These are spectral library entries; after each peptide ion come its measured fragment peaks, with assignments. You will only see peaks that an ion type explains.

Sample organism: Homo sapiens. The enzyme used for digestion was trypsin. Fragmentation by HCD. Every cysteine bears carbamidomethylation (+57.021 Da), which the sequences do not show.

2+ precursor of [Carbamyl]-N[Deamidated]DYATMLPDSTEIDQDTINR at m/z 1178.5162
136.076;12.3 (imm. Y)
175.119;9.6 (y1)
274.067;24.9 (b2)
402.246;10.7 (y3)
419.121;10.3 (b3-18)
437.129;24.9 (b3)
503.293;27.8 (y4)
508.167;27.4 (b4)
591.203;45.3 (b5-18)
609.213;19.1 (b5)
746.377;24.3 (y6)
1503.688;100.0 (y13)
1616.776;37.3 (y14)
Chance of being right: 99%

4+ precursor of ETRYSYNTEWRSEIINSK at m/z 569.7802
102.055;14.7 (a1)
129.103;28.1 (y1-18)
130.086;20.9 (y1-17)
136.076;100.0 (imm. Y)
147.113;31.7 (y1)
216.098;9.0 (int NT)
228.134;11.2 (int IN)
234.146;21.4 (y2)
348.189;16.4 (y3)
369.189;10.9 (b3-18)
461.276;10.8 (y4)
532.251;14.7 (b4-18)
566.811;43.0 (y9^2)
619.285;40.8 (b5-18)
631.333;25.1 (y10^2)
637.292;16.6 (b5)
681.855;31.3 (y11^2)
729.870;10.1 (y12-18^2)
730.364;23.6 (y12-17^2)
738.875;13.8 (y12^2)
739.377;18.7 (y12^2+i)
782.345;15.3 (b6-18)
800.350;10.9 (b6)
Chance of being right: 99%